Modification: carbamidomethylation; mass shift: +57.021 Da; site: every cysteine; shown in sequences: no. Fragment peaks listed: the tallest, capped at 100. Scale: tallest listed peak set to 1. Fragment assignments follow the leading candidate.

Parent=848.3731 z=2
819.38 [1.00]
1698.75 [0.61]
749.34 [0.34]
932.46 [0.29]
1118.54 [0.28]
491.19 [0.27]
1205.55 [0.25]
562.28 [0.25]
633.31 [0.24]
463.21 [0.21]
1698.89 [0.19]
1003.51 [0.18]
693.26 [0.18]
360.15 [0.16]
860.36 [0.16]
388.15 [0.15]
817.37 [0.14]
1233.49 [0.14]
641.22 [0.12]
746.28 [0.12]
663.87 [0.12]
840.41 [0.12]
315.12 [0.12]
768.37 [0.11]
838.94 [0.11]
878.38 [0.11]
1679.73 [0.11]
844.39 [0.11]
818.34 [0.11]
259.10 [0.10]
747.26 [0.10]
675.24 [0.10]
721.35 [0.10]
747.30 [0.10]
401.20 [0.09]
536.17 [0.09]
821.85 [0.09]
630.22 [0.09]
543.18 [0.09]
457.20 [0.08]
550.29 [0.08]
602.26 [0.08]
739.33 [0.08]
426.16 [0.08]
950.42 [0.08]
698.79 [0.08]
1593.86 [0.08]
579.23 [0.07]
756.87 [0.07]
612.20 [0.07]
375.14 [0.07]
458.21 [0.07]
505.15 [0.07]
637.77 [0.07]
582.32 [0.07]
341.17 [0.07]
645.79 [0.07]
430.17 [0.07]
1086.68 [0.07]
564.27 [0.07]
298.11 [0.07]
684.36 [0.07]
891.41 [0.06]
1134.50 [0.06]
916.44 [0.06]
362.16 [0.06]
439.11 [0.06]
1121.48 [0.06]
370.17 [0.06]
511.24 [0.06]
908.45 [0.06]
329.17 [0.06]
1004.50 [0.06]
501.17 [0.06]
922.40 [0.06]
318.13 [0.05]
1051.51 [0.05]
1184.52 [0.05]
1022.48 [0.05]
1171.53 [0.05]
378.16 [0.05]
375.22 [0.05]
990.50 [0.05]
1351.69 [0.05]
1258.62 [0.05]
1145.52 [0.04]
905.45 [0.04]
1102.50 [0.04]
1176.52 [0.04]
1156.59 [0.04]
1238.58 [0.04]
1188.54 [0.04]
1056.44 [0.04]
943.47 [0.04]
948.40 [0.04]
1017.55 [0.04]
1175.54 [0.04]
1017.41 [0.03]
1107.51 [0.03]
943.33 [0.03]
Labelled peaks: y3 at 463.21, y4 at 562.28, y5 at 633.31, y7 at 819.38, y8 at 932.46, y9 at 1003.51, y10 at 1118.54, y11 at 1205.55, b4 at 360.15, b5 at 491.19, b7 at 693.26, b10 at 948.40, y11-NH3 at 1188.54, b7-H2O at 675.24, b8-H2O at 746.28, b8-NH3 at 747.26, b9-NH3 at 860.36, int(GSN) at 259.10
Best match: TGSNMSDALAN(+0.98)AVCQR
P(correct): 98%
Mods: deamidation on N11 | Share of listed intensity explained: 37% | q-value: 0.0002 | Source protein: LIM and senescent cell antigen-like-containing domain protein 2 (LIMS2, Q7Z4I7) | Neutral mass: 1694.732 Da | Order taken from the database: T1-N4, C14-R16

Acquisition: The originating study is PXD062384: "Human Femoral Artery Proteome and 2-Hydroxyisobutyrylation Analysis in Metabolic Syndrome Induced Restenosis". Biological source: Homo sapiens. Cleavage enzyme: trypsin. Tandem mass spectra were obtained on timsTOF Pro. Peaks come from MaxQuant's processed lists, in which most multiply charged fragments are given as 1+.